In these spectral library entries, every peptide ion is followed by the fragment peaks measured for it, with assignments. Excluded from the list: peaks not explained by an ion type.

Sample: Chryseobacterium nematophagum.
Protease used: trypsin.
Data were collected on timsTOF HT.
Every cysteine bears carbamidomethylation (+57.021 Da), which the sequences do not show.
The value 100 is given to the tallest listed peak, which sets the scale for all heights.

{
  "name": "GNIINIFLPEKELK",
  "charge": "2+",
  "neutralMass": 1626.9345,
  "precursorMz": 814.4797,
  "mz_values": [1627.945, 1230.710, 743.432, 1003.583, 856.514, 1116.665, 285.157, 512.284, 398.241, 495.258, 772.437, 1343.799, 755.405, 672.400, 625.368, 1456.879, 517.335, 608.343, 728.949, 1213.676, 597.373, 257.162, 597.327, 885.520, 838.503, 484.242, 488.290, 484.287],
  "intensity_values": [100, 53, 51, 46, 24, 16, 15, 13, 10, 9, 8, 8, 8, 7, 7, 7, 5, 5, 5, 5, 4, 4, 4, 3, 2, 2, 2, 2],
  "annotation": ["parent", "y10", "y6", "y8", "y7", "y9", "b3", "b5", "b4", "b5-NH3", "b7", "y11", "b7-NH3", "y11^2+", "b6", "y12", "y4", "b6-NH3", "y12^2+", "y10-NH3", "a6", "a3", "internal PEKEL", "b8", "y7-H2O", "internal PEKE", "internal INIF", "a5"]
}
Estimated confidence: very high